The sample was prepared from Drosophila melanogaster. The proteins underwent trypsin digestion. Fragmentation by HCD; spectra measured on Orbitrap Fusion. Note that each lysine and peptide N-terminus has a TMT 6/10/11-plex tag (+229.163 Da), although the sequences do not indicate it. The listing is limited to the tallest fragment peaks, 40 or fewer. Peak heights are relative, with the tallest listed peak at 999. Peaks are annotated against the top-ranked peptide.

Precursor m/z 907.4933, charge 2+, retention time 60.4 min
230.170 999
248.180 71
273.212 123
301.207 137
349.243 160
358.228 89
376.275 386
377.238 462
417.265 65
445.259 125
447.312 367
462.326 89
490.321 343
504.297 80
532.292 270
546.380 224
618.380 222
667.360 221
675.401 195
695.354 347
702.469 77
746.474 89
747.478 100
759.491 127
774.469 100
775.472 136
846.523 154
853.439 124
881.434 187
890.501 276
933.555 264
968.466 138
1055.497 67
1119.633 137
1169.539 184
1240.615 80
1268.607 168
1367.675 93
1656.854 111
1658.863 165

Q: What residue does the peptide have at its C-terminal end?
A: That is lysine (K).

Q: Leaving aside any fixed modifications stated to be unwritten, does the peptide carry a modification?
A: No modifications to list.

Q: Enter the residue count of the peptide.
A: Residues: 14.

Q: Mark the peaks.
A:
- y1, 376.275
- y2, 447.312
- y3, 546.380
- y5, 702.469
- y6, 759.491
- y7, 846.523
- y8, 933.555
- y9, 1119.633
- b1, 301.207
- b2, 358.228
- b3, 445.259
- b4, 532.292
- b5, 695.354
- b6, 881.434
- b7, 968.466
- b8, 1055.497
- b10, 1169.539
- b11, 1268.607
- b12, 1367.675
- a1, 273.212
- a3, 417.265
- a4, 504.297
- a5, 667.360
- a6, 853.439
- a11, 1240.615
- intact tag, 230.170

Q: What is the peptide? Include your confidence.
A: AGSSYWSSGGVVAK - high, 99%

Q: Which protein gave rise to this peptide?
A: Trypsin beta (betaTry, P35004), residues 85 to 98.

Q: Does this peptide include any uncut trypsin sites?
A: No, none.

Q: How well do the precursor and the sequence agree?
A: The computed m/z is 907.4961; the error is therefore -3.1 ppm.

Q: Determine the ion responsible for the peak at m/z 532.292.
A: The m/z 532.292 peak is b4, meaning the first 4 residues (AGSS), charge 1+.